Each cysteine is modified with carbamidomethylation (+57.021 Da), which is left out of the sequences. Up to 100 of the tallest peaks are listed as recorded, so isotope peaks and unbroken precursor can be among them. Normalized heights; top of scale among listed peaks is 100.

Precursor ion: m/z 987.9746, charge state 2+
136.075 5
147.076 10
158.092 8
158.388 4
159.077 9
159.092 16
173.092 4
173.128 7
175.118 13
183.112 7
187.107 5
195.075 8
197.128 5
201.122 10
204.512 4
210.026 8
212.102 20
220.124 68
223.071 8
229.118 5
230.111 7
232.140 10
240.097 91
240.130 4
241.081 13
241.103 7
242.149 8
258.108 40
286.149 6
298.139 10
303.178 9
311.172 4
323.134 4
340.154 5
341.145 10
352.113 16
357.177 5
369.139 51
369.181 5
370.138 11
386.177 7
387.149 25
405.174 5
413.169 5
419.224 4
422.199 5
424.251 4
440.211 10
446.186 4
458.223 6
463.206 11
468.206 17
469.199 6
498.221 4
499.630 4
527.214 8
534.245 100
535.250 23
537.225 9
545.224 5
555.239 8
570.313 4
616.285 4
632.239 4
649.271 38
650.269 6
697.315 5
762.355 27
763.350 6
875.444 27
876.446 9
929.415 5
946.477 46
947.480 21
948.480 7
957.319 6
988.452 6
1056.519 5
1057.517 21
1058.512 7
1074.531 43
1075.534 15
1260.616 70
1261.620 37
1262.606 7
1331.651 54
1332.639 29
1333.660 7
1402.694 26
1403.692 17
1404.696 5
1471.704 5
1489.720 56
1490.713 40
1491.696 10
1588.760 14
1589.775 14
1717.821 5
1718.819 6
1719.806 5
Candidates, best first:
  EQEVSAAWQALLDACAGR, almost certain, 99%
Modified residues: only the fixed ones | Precursor error: +4.1 ppm | Intensity explained: 72% | Bond coverage: 16 of 17 | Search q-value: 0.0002 | Neutral mass: 1973.935 Da
Interpreted peaks:
y1-17 158.092
SA internal 159.077
W immonium 159.092
y1 175.118
VS internal 187.107
EV-28 internal 201.122
EV internal 229.118
a2 230.111
y2 232.140
b2-18 240.097
b2-17 241.081
b2-18 13C 241.103
b2 258.108
y3-17 286.149
y3 303.178
QEV internal 357.177
b3-18 369.139
b3 387.149
y4-17 446.186
y4 463.206
b4-18 468.206
y5 534.245
y5 13C 535.250
b5-18 555.239
y6-17 632.239
y6 649.271
y6 13C 650.269
b7-18 697.315
y7 762.355
y8 875.444
y8 13C 876.446
y9 946.477
y9 13C 947.480
y9 13C2 948.480
y10-18 1056.519
y10-17 1057.517
y10-17 13C 1058.512
y10 1074.531
y10 13C 1075.534
y11 1260.616
y11 13C 1261.620
y12 1331.651
y13 1402.694
y13 13C 1403.692
y13 13C2 1404.696
y14-18 1471.704
y14 1489.720
y14 13C 1490.713
y16 1717.821
y16 13C 1718.819

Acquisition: Protein cleavage by trypsin. Tandem mass spectra were obtained on Q Exactive HF by means of HCD fragmentation.